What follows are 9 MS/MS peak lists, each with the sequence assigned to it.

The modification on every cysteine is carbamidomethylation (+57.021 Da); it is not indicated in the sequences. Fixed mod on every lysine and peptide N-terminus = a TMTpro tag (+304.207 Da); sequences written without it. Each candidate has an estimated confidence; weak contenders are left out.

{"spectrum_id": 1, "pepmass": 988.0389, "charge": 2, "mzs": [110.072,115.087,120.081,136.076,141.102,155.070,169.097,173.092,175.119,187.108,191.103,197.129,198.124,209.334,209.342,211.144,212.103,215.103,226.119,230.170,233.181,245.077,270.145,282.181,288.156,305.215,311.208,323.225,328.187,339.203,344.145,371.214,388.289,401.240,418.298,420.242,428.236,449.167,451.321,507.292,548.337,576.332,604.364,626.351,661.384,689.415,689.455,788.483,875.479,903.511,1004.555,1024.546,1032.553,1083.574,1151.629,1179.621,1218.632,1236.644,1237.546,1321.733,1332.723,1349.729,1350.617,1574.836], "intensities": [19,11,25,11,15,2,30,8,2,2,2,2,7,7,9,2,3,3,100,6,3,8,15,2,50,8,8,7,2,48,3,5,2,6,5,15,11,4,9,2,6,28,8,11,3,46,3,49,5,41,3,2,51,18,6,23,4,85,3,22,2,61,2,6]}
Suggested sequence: DGVLVDEFGLPQIPAT
Estimated confidence: firm
Not ruled out: nothing close
Mass error: -0.1 ppm
Bonds covered: 12 of 15
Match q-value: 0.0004
Source protein: Charged multivesicular body protein 5 (CHMP5, A0A9F2RBQ1)
Order taken from the database: G2-V3, P11-Q12, A15-T16
Assigned peaks: 226.119 = internal PQ; 1236.644 = b9; 1349.729 = b10; 1032.553 = b7; 288.156 = y3; 788.483 = b5; 339.203 = internal LPQ; 689.415 = b4; 903.511 = b6; 169.097 = internal PA; 576.332 = b3; 120.081 = imm(F); 1179.621 = b8; 1321.733 = a10; 420.242 = b1; 270.145 = y3-H2O; 141.102 = internal PA-CO; 626.351 = y6; 245.077 = internal DE; 305.215 = cleaved tag; 173.092 = y2-H2O; 198.124 = internal PQ-CO; 1151.629 = a8; 548.337 = a3; 401.240 = y4; 1574.836 = b12; 449.167 = internal DEFG; 1218.632 = b9-H2O; 1004.555 = a7; 215.103 = internal VD; 344.145 = internal VDE; 187.108 = internal VD-CO; 191.103 = y2; 507.292 = internal PQIPA; 328.187 = internal LVD; 282.181 = internal IPA; 211.144 = internal LP

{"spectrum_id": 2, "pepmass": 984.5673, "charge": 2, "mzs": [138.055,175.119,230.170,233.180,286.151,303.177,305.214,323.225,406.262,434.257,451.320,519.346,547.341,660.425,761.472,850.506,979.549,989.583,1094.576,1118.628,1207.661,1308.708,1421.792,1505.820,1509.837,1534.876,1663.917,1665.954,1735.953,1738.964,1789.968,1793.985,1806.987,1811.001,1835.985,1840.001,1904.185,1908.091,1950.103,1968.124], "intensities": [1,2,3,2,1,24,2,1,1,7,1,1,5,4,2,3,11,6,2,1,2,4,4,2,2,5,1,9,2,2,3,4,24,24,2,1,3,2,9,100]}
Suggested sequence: ELLTLDEKDQR
Estimated confidence: firm
Not ruled out: nothing close
Mass error: +0.8 ppm
Bonds covered: 9 of 10
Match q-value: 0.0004
Source protein: Small ribosomal subunit protein uS4 (RPS9, A0A9F2R977)
Order taken from the database: K8-D9
Assigned peaks: 1968.124 = parent; 303.177 = y2; 979.549 = y5; 1665.954 = b9; 434.257 = b1; 989.583 = b6; 1534.876 = y10; 547.341 = b2; 1308.708 = y8; 660.425 = b3; 1421.792 = y9; 850.506 = y4; 1094.576 = y6; 175.119 = y1; 305.214 = cleaved tag; 761.472 = b4; 1207.661 = y7; 1118.628 = b7; 286.151 = y2-NH3; 519.346 = a2; 406.262 = a1

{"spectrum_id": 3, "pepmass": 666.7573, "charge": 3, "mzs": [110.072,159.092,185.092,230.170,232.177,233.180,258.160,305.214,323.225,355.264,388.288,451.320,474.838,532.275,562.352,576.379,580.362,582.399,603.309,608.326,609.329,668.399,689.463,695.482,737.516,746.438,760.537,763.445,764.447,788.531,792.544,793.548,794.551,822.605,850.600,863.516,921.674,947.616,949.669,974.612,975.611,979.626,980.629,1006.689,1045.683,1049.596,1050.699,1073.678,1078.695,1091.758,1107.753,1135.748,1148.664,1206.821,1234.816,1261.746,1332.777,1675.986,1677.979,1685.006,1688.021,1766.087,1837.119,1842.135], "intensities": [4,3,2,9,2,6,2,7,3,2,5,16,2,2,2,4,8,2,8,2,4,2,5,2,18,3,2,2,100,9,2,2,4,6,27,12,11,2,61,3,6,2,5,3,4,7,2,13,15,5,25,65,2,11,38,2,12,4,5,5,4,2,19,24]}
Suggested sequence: KLVWVPSEK
Estimated confidence: firm
Not ruled out: nothing close
Mass error: +0.3 ppm
Bonds covered: 7 of 8
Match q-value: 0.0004
Order taken from the database: P6-S7
Assigned peaks: 764.447 = y4; 1135.748 = b4; 949.669 = b3; 1234.816 = b5; 850.600 = b2; 1107.753 = a4; 737.516 = b1; 451.320 = y1; 863.516 = y5; 1206.821 = a5; 921.674 = a3; 580.362 = y2; 305.214 = cleaved tag; 1049.596 = y6; 822.605 = a2; 746.438 = y4-H2O; 159.092 = imm(W); 185.092 = internal PS; 1261.746 = y8; 562.352 = y2-H2O; 1148.664 = y7

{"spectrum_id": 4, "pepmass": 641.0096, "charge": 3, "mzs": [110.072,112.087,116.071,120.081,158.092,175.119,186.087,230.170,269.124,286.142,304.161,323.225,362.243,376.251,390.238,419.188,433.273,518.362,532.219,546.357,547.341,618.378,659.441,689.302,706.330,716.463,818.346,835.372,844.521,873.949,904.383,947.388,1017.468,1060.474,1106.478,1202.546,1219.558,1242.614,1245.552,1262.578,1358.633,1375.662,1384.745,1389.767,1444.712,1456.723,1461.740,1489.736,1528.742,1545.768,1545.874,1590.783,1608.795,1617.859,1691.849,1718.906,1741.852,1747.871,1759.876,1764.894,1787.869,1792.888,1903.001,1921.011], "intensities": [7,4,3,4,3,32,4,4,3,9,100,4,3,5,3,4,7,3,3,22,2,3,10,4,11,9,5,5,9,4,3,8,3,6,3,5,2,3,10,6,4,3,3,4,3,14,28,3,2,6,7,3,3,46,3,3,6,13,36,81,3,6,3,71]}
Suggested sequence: AGLLGQLEEMRDER
Estimated confidence: firm
Not ruled out: nothing close
Mass error: +0.5 ppm
Bonds covered: 11 of 13
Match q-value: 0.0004
Source protein: Myosin-6 (LOC103065347, A0A9F5JBQ6)
Order taken from the database: L7-E8, M10-R11
Assigned peaks: 304.161 = y2; 1921.011 = parent; 1617.859 = b12; 175.119 = y1; 546.357 = b3; 706.330 = y5; 1245.552 = y10-NH3; 659.441 = b4; 716.463 = b5; 844.521 = b6; 947.388 = y7-NH3; 433.273 = b2; 1060.474 = y8-NH3; 1545.768 = y13; 1262.578 = y10; 818.346 = y6-NH3; 376.251 = b1; 835.372 = y6; 873.949 = b13^2; 419.188 = y3; 1358.633 = y11-NH3; 112.087 = imm(R-NH3); 689.302 = y5-NH3; 186.087 = internal GQ; 518.362 = a3; 1375.662 = y11; 158.092 = y1-NH3; 532.219 = internal EMRD; 1528.742 = y13-NH3

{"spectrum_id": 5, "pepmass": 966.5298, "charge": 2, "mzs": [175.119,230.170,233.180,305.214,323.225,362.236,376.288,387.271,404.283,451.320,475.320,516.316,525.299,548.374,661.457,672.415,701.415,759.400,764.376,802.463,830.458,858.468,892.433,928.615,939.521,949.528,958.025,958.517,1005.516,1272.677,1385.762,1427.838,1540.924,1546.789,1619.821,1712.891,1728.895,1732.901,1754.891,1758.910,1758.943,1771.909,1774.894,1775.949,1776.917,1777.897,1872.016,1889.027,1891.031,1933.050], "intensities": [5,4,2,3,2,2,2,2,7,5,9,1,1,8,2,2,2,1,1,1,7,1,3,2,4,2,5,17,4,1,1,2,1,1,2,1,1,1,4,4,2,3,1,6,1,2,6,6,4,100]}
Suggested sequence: GYSFVTTAEREIVR
Estimated confidence: good
Not ruled out: nothing close
Mass error: +0.7 ppm
Bonds covered: 8 of 13
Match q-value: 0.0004
Order taken from the database: S3-F4, T6-E9, I12-V13
Assigned peaks: 175.119 = y1; 958.025 = parent-NH3^2; 305.214 = cleaved tag; 672.415 = y5; 362.236 = b1; 387.271 = y3; 516.316 = y4; 858.468 = b5; 759.400 = b4; 525.299 = b2

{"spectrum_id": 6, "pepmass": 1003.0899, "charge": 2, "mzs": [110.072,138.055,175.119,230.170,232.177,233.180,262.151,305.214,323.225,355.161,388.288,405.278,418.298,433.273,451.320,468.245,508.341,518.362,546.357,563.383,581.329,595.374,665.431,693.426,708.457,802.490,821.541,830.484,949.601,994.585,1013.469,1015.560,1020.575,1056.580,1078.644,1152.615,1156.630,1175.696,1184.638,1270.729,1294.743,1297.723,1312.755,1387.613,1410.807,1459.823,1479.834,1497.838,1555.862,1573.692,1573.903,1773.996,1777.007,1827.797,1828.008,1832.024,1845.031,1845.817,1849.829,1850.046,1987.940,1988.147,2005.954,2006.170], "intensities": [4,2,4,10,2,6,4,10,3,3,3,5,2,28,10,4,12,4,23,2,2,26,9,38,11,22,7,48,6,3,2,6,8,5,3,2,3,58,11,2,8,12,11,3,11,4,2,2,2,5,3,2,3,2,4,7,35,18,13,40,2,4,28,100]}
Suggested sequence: QLFHPEQLISGK
Estimated confidence: firm
Not ruled out: nothing close
Mass error: -0.0 ppm
Bonds covered: 11 of 11
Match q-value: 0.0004
Source protein: Tubulin alpha chain (LOC103065305, A0A9F2KV89)
Order taken from the database: none
Assigned peaks: 1175.696 = y8; 830.484 = b4; 693.426 = b3; 433.273 = b1; 595.374 = y3; 546.357 = b2; 802.490 = a4; 508.341 = y2; 1297.723 = b8; 1312.755 = y9; 1184.638 = b7; 1410.807 = b9; 708.457 = y4; 305.214 = cleaved tag; 451.320 = y1; 665.431 = a3; 1294.743 = y9-H2O; 821.541 = y5; 949.601 = y6; 1056.580 = b6; 405.278 = a1; 518.362 = a2; 468.245 = internal PEQL; 110.072 = imm(H); 1459.823 = y10; 1078.644 = y7; 355.161 = internal PEQ; 994.585 = parent-NH3^2; 1497.838 = b10; 581.329 = internal PEQLI; 1479.834 = b10-H2O

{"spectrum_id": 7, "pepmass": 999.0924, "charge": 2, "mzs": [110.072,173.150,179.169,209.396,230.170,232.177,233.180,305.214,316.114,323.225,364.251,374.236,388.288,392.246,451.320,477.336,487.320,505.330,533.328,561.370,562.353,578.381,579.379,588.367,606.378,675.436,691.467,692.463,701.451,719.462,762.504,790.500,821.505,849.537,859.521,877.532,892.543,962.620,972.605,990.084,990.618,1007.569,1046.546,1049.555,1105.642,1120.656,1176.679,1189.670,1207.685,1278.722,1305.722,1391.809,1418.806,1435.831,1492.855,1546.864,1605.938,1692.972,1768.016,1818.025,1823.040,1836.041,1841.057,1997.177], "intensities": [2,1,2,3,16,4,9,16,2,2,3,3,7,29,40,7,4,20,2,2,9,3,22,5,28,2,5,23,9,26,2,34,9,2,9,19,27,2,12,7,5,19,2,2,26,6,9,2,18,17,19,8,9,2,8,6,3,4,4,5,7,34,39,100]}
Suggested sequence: SITLASIDAELQK
Estimated confidence: firm
Not ruled out: nothing close
Mass error: +0.0 ppm
Bonds covered: 12 of 12
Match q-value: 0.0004
Source protein: Kinesin-like protein (KIF5B, A0A9F2R9D9)
Order taken from the database: none
Assigned peaks: 1997.177 = parent; 451.320 = y1; 790.500 = b5; 392.246 = b1; 606.378 = b3; 892.543 = y5; 1105.642 = b8; 719.462 = b4; 692.463 = y3; 579.379 = y2; 505.330 = b2; 877.532 = b6; 1007.569 = y6; 1305.722 = b10; 1207.685 = y8; 1278.722 = y9; 305.214 = cleaved tag; 972.605 = b7-H2O; 1176.679 = b9; 821.505 = y4; 1418.806 = b11; 701.451 = b4-H2O; 562.353 = y2-NH3; 859.521 = b6-H2O; 1492.855 = y11; 1391.809 = y10; 990.084 = parent-H2O^2; 477.336 = a2; 1546.864 = b12; 1120.656 = y7; 588.367 = b3-H2O; 990.618 = b7; 691.467 = a4; 487.320 = b2-H2O; 364.251 = a1; 1605.938 = y12; 578.381 = a3; 675.436 = y3-NH3; 762.504 = a5; 849.537 = a6; 561.370 = y2-H2O; 1189.670 = y8-H2O; 316.114 = internal DAE; 962.620 = a7

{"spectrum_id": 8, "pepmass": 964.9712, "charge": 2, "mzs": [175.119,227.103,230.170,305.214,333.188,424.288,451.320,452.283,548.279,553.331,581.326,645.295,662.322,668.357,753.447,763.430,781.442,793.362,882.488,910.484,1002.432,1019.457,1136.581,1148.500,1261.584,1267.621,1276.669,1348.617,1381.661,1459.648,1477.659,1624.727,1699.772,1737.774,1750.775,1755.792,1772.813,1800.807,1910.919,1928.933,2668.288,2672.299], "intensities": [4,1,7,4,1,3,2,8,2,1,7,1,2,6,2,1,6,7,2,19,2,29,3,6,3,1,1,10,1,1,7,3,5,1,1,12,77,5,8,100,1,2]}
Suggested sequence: FESLEPEMNSQASR
Estimated confidence: firm
Not ruled out: nothing close
Mass error: +0.4 ppm
Bonds covered: 10 of 13
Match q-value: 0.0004
Source protein: Spectrin beta chain (LOC103066834, A0A9F2N7W4)
Order taken from the database: P6-E7, S10-Q11, A12-S13
Assigned peaks: 1928.933 = parent; 1019.457 = y9; 910.484 = b5; 1348.617 = y12; 452.283 = b1; 1477.659 = y13; 581.326 = b2; 793.362 = y7; 781.442 = b4; 1148.500 = y10; 668.357 = b3; 175.119 = y1; 305.214 = cleaved tag; 1261.584 = y11; 424.288 = a1; 1136.581 = b7; 1002.432 = y9-NH3; 882.488 = a5; 753.447 = a4; 548.279 = y5; 662.322 = y6; 1459.648 = y13-H2O; 763.430 = b4-H2O; 553.331 = a2; 333.188 = y3; 1267.621 = b8; 1381.661 = b9; 645.295 = y6-NH3

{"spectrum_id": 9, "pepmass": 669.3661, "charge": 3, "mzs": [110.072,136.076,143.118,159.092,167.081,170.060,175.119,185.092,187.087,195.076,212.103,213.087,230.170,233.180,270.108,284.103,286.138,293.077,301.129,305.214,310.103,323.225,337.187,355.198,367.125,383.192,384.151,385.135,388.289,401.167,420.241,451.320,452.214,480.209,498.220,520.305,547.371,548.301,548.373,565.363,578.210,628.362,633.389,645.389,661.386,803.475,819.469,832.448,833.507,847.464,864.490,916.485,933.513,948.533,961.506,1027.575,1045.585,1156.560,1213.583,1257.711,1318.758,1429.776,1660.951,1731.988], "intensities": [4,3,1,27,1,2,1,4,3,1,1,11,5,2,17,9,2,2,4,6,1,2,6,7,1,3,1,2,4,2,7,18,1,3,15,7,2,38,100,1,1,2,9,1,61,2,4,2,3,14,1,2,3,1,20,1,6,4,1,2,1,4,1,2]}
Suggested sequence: DGAIWNPDGLDPK
Estimated confidence: firm
Not ruled out: nothing close
Mass error: -0.1 ppm
Bonds covered: 9 of 12
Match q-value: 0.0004
Source protein: Glutamate dehydrogenase (GLUD1, A0A9F2RCE4)
Order taken from the database: G2-A3, G9-D11
Assigned peaks: 548.373 = y2; 661.386 = b4; 548.301 = b3; 159.092 = imm(W); 961.506 = b6; 451.320 = y1; 270.108 = internal PDG; 498.220 = internal PDGLD; 847.464 = b5; 213.087 = internal PD; 633.389 = a4; 520.305 = a3; 420.241 = b1; 1045.585 = y7; 305.214 = cleaved tag; 819.469 = a5; 185.092 = internal PD-CO; 301.129 = internal WN; 1156.560 = b8-NH3; 833.507 = y5; 383.192 = internal PDGL; 933.513 = a6; 401.167 = internal DGLD; 286.138 = internal DGL; 1213.583 = b9-NH3; 645.389 = y3-H2O; 948.533 = y6; 212.103 = internal NP; 1027.575 = y7-H2O; 384.151 = internal NPDG

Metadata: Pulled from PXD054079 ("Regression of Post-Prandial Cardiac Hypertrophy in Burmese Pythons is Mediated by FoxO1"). Species of origin: Python bivittatus. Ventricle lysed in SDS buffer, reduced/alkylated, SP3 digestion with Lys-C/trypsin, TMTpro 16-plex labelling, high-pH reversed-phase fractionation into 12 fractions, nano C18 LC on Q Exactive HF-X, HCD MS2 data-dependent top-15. Cleavage enzyme: trypsin. Instrument = Q Exactive HF-X. Processing: isotope clusters collapsed and converted to charge 1; other peaks left as measured.